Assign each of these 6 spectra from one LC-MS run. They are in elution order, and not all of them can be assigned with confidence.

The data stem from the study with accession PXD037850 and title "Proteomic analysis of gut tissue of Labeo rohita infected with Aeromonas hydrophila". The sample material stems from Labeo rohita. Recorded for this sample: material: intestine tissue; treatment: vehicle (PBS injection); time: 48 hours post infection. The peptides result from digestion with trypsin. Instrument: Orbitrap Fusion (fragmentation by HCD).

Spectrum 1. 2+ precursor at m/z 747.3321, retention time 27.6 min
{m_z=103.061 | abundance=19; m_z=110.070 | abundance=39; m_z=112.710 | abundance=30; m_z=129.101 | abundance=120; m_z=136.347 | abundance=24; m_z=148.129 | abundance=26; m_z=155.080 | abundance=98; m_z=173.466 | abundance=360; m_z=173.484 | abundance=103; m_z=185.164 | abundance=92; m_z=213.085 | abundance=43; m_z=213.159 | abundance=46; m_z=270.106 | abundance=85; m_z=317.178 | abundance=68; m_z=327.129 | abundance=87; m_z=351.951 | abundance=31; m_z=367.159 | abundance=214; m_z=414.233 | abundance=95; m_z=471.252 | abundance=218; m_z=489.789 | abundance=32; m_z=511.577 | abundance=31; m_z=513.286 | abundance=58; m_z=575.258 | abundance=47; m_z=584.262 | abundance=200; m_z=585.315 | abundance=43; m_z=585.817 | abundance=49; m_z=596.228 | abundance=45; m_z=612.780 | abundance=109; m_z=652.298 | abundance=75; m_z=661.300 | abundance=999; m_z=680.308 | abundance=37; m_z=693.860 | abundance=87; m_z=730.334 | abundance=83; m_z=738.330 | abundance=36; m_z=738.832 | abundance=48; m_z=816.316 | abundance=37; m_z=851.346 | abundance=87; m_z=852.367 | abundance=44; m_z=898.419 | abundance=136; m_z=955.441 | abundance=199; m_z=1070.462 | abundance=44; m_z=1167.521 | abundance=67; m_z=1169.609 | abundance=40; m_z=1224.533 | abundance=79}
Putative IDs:
1. GDPGPDGPAGSDGPP(+15.99)GK [0.75]
2. something unlisted [0.25]
Ions assigned: 129.10 is y1-H2O, 155.08 is internal-PG, 213.09 is internal-DP, 270.11 is b3, 317.18 is y3, 327.13 is b4, 367.16 is internal-DPGP, 414.23 is y4, 471.25 is y5, 575.26 is y13-H2O^2, 584.26 is y13^2, 596.23 is b7, 612.78 is y14^2, 652.30 is y15-H2O^2, 661.30 is y15^2, 730.33 is y8, 898.42 is y10, 955.44 is y11, 1070.46 is y12, 1167.52 is y13, 1224.53 is y14

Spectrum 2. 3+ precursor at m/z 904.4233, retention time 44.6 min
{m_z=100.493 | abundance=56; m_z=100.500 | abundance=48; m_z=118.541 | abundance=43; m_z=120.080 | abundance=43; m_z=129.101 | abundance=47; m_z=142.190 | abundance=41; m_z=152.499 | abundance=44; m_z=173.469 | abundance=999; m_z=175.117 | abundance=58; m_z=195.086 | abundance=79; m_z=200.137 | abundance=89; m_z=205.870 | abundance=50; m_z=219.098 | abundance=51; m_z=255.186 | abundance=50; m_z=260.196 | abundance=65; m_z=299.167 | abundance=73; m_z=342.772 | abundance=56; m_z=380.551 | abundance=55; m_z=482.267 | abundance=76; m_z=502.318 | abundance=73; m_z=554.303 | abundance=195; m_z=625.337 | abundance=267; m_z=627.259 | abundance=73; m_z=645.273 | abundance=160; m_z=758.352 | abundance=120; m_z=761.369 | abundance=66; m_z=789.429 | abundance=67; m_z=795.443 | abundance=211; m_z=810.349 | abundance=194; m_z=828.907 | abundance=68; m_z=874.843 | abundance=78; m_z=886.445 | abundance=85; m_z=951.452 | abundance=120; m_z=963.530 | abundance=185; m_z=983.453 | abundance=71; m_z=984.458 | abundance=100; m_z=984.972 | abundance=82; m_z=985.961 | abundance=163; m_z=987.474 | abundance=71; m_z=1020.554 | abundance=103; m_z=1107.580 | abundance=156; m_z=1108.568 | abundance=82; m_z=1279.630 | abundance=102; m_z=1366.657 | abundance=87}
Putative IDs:
1. GHP(+15.99)GLQGM(+15.99)P(+15.99)GPNGPSGDSGPAGIAGPAGPR [0.30]
2. something unlisted [0.70]
Ions assigned: 175.12 is y1, 195.09 is b2, 299.17 is internal-GLQ, 482.27 is y11^2, 554.30 is y6, 625.34 is y7, 795.44 is y9, 810.35 is b8, 951.45 is y22^2, 963.53 is y11, 1020.55 is y12, 1107.58 is y13, 1279.63 is y15, 1366.66 is y16

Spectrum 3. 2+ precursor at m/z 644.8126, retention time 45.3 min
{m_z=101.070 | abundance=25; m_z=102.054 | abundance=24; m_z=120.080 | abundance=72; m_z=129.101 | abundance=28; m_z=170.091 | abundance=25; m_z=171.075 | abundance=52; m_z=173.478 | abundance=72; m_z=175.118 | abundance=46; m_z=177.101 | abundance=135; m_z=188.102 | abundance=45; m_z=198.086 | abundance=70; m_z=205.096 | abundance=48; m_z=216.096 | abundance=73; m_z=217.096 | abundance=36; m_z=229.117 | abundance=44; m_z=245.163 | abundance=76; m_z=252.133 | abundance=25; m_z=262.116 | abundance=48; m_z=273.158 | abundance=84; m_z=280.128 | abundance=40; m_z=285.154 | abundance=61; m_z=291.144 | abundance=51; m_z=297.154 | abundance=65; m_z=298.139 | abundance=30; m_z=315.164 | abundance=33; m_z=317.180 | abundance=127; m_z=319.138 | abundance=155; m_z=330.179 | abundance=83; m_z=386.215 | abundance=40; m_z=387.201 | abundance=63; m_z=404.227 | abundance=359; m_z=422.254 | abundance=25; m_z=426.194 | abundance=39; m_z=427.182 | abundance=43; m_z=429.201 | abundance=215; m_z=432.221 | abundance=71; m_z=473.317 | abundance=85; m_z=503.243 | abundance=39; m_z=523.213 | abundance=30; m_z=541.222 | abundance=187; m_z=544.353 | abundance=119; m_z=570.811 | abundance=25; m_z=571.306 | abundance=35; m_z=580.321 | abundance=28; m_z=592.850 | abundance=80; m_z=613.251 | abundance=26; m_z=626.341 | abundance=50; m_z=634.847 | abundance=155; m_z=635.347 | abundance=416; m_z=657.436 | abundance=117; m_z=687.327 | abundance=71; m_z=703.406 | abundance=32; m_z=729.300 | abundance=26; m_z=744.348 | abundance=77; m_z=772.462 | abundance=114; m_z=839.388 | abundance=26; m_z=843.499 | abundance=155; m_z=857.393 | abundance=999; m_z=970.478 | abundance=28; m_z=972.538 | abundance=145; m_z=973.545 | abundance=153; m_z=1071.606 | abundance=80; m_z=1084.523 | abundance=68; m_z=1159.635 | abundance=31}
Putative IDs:
1. GFGGLP(+15.99)GPSGEP(+15.99)GK [0.75]
2. something unlisted [0.25]
Ions assigned: 102.05 is imm E, 120.08 is imm F, 129.10 is y1-H2O, 177.10 is a2, 205.10 is b2, 262.12 is b3, 291.14 is a4, 317.18 is y3, 319.14 is b4, 404.23 is a5, 429.20 is y9^2, 432.22 is b5, 503.24 is y5, 541.22 is internal-P(+15.99)GPSGE, 687.33 is y7, 744.35 is y8, 839.39 is y9-H2O, 857.39 is y9, 970.48 is y10, 1084.52 is y12

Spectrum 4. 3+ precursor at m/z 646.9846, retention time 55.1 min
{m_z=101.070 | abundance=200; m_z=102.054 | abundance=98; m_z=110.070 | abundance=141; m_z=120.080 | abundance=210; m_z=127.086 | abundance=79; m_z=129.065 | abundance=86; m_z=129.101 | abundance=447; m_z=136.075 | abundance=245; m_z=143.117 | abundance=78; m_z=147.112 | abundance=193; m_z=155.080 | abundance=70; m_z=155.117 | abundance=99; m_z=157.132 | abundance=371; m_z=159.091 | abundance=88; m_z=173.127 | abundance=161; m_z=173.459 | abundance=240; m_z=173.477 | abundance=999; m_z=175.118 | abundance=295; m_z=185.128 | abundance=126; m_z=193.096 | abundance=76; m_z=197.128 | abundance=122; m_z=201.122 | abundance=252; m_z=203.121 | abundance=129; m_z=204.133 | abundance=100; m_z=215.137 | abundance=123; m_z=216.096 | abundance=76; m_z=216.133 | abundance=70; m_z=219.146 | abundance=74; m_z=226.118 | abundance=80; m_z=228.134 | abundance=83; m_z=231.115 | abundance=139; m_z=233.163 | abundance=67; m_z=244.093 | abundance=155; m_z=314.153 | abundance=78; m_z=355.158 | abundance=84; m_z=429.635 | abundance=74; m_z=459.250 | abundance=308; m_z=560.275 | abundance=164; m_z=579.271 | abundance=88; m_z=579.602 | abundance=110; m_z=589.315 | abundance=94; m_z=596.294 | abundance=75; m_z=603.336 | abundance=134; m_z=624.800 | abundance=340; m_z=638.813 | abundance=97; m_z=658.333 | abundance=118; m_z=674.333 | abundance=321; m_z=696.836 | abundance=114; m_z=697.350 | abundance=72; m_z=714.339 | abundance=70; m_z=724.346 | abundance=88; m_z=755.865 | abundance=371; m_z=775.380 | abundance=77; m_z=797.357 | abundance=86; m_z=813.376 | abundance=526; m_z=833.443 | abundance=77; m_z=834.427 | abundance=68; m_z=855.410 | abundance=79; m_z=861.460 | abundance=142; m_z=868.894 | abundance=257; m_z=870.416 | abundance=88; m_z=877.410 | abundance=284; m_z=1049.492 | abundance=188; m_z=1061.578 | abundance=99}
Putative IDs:
1. ALQDYVESDGTRPMVTR via the M+1 peak [0.99]
Calculated monoisotopic mass: 1936.9313 Da; Share of listed intensity explained: 37%; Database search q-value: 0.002
Ions assigned: 101.07 is imm Q, 102.05 is imm E, 136.08 is imm Y, 157.13 is a2, 175.12 is y1, 185.13 is b2, 459.25 is y8^2, 560.28 is y10^2, 624.80 is y11^2, 674.33 is y12^2, 755.87 is y13^2, 813.38 is y14^2, 868.89 is y15-NH3^2, 877.41 is y15^2

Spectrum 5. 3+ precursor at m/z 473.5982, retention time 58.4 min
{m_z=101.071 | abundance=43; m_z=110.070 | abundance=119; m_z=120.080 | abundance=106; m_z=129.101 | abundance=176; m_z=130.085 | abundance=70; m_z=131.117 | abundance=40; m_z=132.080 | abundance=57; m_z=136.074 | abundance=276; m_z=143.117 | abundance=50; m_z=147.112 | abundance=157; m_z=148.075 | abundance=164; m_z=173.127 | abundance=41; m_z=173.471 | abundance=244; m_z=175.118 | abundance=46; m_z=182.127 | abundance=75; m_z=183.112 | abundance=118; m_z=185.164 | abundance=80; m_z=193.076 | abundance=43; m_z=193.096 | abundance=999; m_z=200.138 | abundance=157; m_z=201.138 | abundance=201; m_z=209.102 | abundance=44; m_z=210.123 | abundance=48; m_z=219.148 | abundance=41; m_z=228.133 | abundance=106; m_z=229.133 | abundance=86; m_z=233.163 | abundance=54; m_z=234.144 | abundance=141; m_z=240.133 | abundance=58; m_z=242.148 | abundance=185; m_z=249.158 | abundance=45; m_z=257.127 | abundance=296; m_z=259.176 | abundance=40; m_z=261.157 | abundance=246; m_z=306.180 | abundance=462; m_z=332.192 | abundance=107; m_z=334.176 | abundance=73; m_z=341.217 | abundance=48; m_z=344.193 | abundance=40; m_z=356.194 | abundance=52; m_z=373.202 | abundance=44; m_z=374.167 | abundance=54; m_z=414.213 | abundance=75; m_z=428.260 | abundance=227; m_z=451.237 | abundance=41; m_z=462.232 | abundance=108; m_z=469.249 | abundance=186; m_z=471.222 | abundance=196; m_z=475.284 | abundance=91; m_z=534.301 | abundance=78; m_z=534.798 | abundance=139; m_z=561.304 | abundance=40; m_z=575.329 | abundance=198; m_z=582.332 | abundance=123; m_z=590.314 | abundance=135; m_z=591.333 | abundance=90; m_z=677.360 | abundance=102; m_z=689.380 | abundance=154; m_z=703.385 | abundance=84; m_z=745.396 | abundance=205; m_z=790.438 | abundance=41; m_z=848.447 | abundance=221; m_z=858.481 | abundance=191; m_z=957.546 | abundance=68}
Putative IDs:
1. (+57.02)-YIQVIYLHANK [0.70]
2. something unlisted [0.30]
Ions assigned: 101.07 is imm Q, 110.07 is imm H, 129.10 is y1-H2O, 130.09 is y1-NH3, 136.07 is imm Y, 147.11 is y1, 193.10 is a1, 200.14 is internal-QV-CO, 209.10 is internal-HA, 228.13 is internal-QV, 242.15 is internal-IQ, 261.16 is y2, 306.18 is a2, 332.19 is y3, 334.18 is b2, 341.22 is internal-IQV, 373.20 is y6^2, 414.21 is internal-YLH, 451.24 is y4-H2O, 462.23 is b3, 469.25 is y4, 534.80 is y9-NH3^2, 561.30 is b4, 582.33 is y5, 591.33 is y10-NH3^2, 745.40 is y6, 858.48 is y7, 957.55 is y8

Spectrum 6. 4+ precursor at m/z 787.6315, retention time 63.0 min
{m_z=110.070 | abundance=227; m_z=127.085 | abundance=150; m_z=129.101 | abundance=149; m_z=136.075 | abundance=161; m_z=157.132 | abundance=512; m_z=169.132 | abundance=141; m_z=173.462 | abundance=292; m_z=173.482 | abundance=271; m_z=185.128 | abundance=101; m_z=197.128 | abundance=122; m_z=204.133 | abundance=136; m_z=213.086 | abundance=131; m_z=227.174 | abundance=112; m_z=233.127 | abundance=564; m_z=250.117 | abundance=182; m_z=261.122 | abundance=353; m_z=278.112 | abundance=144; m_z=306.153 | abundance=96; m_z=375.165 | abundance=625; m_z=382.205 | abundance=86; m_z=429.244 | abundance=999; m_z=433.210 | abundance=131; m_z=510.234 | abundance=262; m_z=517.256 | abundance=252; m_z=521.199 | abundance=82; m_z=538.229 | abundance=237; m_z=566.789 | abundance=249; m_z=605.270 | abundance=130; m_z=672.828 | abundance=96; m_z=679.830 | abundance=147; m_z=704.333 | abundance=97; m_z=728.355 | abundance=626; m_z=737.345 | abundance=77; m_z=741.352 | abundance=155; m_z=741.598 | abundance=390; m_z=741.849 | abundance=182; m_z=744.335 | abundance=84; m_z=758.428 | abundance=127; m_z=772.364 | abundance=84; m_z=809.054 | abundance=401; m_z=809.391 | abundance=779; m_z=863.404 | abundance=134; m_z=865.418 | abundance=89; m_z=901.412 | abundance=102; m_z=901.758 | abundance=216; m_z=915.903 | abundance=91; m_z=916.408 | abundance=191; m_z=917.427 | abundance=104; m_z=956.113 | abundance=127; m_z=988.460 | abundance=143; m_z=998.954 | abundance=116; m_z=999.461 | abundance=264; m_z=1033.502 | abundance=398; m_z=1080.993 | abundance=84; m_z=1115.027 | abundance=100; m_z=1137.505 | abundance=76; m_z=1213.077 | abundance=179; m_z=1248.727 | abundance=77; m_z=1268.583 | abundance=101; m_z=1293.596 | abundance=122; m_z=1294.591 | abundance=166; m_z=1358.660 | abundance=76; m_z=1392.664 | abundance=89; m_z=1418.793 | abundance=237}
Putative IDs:
1. AIPYNYPVPVRDDGNMPDVPAHPSDPQGK via the M+1 peak [0.90]
Calculated monoisotopic mass: 3145.4927 Da; Share of listed intensity explained: 72%; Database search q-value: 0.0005
Ions assigned: 110.07 is imm H, 129.10 is y1-H2O, 136.08 is imm Y, 157.13 is a2, 169.13 is internal-PV-CO, 185.13 is b2, 197.13 is internal-PV, 204.13 is y2, 213.09 is internal-PD, 233.13 is internal-PY-CO, 250.12 is internal-YN-CO, 261.12 is internal-PY, 278.11 is internal-YN, 306.15 is internal-PAH, 375.17 is internal-PYN, 429.24 is y4, 433.21 is y8^2, 517.26 is y10^2, 538.23 is internal-PYNY, 566.79 is y11^2, 672.83 is y13^2, 704.33 is b6-H2O, 728.36 is y7, 741.35 is y27^4, 741.60 is y27^4 M+1, 741.85 is y27^4 M+2, 809.05 is y23^3, 809.39 is y23^3 M+1, 863.40 is y24^3, 865.42 is y8, 998.95 is b18-H2O^2, 999.46 is b18-NH3^2, 1033.50 is y10, 1115.03 is y21^2, 1213.08 is y23^2, 1293.60 is b24-NH3^2